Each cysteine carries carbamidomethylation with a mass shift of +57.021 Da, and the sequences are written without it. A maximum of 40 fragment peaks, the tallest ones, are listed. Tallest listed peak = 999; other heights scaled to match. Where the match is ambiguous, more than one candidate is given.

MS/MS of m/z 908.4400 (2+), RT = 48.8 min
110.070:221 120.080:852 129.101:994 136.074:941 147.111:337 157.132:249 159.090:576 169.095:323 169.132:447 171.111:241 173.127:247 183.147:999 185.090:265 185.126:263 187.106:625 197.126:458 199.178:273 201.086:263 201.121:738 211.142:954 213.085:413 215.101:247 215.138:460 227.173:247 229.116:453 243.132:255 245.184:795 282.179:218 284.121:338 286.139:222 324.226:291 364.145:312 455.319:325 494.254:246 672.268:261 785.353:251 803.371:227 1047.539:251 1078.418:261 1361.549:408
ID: DVTTGDTLCDPDAPIIL
ID confidence: probable, 90%
Other candidates: none in contention
Chemical formula: C77H126N18O30S
Theoretical neutral mass: 1814.8608 Da
Intensity explained: 19%
Backbone bonds with an ion: 5 of 16
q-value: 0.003
Observed mass: 1814.865 Da
Stretches of unproven order: D1-V2, T3-L8, C9-D10, P11-A13, P14-I15
What each peak is:
ion	m/z
a2	187.11
b2	215.10
y2-H2O	227.17
y2	245.18
y4	455.32
b8	803.37
b10	1078.42
b13	1361.55

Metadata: The sample: organism: human gut metagenome; material: feces (ex vivo cultured gut microbiota). Proteolytic enzyme: trypsin. Recorded with HCD fragmentation (instrument: Orbitrap Exploris 480).